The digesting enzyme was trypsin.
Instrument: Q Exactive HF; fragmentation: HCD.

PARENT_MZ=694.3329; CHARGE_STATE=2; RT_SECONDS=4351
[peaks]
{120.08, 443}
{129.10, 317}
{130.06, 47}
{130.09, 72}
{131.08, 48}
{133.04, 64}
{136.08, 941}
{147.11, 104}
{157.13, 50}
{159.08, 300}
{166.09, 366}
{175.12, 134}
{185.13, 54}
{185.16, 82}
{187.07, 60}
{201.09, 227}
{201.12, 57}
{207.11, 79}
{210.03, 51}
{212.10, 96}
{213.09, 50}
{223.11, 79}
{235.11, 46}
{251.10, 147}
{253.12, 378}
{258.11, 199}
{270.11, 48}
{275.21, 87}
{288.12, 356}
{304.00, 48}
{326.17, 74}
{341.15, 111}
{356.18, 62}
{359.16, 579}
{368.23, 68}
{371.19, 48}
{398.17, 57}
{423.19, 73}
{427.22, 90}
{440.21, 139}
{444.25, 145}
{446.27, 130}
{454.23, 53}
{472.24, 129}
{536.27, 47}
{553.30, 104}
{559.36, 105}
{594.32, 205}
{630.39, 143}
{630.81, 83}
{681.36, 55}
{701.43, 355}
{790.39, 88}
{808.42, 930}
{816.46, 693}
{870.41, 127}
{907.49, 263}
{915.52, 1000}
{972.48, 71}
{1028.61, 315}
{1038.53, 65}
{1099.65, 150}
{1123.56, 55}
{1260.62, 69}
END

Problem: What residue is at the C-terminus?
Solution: Phenylalanine, i.e. F.

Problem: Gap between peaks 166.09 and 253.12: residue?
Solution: A residue mass of 87.03, that of serine (S), matches the observed gap of 87.03.

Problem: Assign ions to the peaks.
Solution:
- 166.09: y1
- 253.12: y2
- 212.10: b2
- 440.21: b4
- 553.30: b5
- 681.36: b6
- 972.48: b9
- 235.11: y2-H2O
- 398.17: y3-H2O
- 423.19: b4-NH3
- 536.27: b5-NH3
- 326.17: PDL internal
- 120.08: F immonium
- 136.08: Y immonium

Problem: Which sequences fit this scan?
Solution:
* NPDLIQAGYYSF [very strong]

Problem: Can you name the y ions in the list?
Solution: y1 and y2.

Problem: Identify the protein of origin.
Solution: NACHT, LRR and PYD domains-containing protein 2 (NLRP2, Q9NX02), residues 547 to 558.

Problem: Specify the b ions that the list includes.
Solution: b2, b4, b5, b6 and b9.